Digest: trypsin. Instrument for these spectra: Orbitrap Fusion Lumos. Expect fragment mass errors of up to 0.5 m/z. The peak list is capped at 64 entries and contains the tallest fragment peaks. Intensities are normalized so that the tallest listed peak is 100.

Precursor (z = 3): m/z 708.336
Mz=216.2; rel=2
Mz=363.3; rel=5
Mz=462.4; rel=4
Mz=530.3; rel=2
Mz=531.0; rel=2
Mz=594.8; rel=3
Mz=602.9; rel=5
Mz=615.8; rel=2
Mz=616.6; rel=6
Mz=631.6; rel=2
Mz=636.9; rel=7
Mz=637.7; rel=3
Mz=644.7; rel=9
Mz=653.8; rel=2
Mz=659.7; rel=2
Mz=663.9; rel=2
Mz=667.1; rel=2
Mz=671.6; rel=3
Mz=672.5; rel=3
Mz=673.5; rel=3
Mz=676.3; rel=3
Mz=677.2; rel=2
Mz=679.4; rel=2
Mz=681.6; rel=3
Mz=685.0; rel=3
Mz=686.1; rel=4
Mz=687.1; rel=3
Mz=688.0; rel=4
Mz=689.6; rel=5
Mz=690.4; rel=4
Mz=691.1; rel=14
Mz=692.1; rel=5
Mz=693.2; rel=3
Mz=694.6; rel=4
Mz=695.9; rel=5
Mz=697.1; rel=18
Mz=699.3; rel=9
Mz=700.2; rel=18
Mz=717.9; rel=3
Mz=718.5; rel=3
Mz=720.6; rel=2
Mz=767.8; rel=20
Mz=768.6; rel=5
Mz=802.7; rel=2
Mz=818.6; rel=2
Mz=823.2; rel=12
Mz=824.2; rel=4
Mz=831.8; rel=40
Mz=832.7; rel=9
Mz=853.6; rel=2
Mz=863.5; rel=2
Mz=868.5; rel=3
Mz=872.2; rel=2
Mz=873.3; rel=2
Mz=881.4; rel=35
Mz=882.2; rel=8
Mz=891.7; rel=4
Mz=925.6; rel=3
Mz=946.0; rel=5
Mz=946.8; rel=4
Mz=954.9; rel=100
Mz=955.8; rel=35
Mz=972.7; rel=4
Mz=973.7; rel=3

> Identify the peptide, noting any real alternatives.
SQFVQVFNNSPDETAHFR (confidence 0.99)

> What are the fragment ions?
[(216.2, "b2+"), (363.3, "b3+"), (462.4, "b4+"), (631.6, "y5+"), (644.7, "y11++"), (672.5, "b6-NH3+"), (689.6, "b6+"), (767.8, "y13++"), (818.6, "b7-H2O+"), (831.8, "y14++"), (881.4, "y15++"), (954.9, "y16++"), (972.7, "y8+"), (973.7, "y8+ isotope")]

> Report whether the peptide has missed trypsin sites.
Zero.

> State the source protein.
Protein transport protein SEC23 (SELMODRAFT_155031, D8SG05), residues 582 to 599 (other genes whose proteins hold it: 1).

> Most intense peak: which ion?
m/z 954.9 = y16++; the last 16 residues (FVQVFNNSPDETAHFR), charge 2+.

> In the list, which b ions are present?
b2, b3, b4 and b6.